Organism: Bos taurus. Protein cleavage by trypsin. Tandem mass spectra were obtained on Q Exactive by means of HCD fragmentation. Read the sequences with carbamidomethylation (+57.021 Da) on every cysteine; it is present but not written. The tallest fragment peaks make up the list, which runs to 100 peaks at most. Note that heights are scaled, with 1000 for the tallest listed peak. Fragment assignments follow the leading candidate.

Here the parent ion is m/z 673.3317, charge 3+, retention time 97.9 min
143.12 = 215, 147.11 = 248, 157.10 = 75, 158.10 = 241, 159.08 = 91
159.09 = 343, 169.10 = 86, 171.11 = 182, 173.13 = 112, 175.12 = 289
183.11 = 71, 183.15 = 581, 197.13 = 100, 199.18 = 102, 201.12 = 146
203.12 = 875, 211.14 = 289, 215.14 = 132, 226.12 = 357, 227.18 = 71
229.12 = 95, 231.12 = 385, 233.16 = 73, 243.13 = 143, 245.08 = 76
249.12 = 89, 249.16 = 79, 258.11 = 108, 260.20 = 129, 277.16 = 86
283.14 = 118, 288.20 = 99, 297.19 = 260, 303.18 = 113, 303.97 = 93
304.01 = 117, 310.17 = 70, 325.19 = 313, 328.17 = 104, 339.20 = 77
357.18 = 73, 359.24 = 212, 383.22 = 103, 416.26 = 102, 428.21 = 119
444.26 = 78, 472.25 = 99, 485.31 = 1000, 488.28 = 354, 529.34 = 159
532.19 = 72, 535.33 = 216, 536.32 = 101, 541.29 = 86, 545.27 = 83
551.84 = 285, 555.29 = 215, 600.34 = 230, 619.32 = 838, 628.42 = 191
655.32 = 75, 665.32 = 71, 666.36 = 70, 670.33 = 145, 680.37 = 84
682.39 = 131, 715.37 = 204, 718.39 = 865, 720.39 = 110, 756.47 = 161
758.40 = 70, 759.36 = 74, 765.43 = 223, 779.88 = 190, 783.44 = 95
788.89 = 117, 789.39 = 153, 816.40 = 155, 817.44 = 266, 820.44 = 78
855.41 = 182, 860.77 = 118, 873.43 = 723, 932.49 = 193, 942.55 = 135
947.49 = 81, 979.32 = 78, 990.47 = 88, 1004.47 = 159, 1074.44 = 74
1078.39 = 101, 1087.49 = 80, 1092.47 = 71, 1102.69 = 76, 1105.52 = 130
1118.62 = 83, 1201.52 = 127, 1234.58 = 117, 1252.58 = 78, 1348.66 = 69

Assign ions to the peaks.
y1	175.12
y2	288.20
y3	359.24
y4	488.28
y5	619.32
y5^2+	310.17
y6	718.39
y7	817.44
y8	932.49
y12	1348.66
b2	171.11
b4	357.18
b5	428.21
b6	541.29
b7	670.33
b12	1201.52
a2	143.12
int ADA	258.11

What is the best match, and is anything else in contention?
AVADALETGEEDVVMEALR
Certainty: confident, 99%

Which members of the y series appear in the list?
y1, y2, y3, y4, y5, y6, y7, y8 and y12.

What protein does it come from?
Chaperone Ric-8A (RIC8A, Q5E9J8), residues 5 to 23.

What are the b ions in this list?
b2, b4, b5, b6, b7 and b12.

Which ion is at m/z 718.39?
It is y6 at m/z 718.39: the last 6 residues (VMEALR), charge 1+.